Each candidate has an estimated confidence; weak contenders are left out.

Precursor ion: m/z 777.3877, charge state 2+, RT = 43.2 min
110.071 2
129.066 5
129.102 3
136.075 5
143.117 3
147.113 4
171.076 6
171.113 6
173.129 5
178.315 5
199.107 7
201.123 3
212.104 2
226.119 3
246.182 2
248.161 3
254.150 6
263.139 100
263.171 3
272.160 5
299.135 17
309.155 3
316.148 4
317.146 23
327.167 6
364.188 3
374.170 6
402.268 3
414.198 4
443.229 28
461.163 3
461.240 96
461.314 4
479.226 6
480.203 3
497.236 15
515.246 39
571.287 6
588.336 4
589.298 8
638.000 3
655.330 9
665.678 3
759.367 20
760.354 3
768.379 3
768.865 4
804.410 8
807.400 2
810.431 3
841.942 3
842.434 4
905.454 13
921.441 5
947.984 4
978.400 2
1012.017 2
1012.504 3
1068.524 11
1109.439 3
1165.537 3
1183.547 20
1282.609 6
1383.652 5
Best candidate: VATVDYTSEGEGVVK (very strong)
Formula: C67H108N16O26
Theoretical neutral mass: 1552.7621 Da
Explained intensity: 19%
Bonds covered: 10 of 14
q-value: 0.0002
Residues the ladder does not order: V1-A2, S8-E9, G10-E11, G12-V13
Fragment matches: y1-H2O 129.10, imm. Y 136.08, a2 143.12, y1 147.11, b2 171.11, y2 246.18, b3-H2O 254.15, b3 272.16, y4 402.27, y6 588.34, precursor-H2O++ 768.38, precursor-NH3++ 768.87, y8 804.41, y9 905.45, y10 1068.52, y11-H2O 1165.54, y11 1183.55, y12 1282.61, y13 1383.65

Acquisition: Species listed for the study: Yarrowia lipolytica and Rhodotorula toruloides. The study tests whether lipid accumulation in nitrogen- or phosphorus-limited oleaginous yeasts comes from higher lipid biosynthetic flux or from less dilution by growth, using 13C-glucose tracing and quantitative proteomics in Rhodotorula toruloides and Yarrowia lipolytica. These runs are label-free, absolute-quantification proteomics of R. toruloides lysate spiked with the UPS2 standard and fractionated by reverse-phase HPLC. Experimental condition: strain: IFO0880; material: cells; method: label-free data-dependent acquisition, Orbitrap Fusion Lumos. Peptides were produced with trypsin as the protease. Fragmentation: HCD.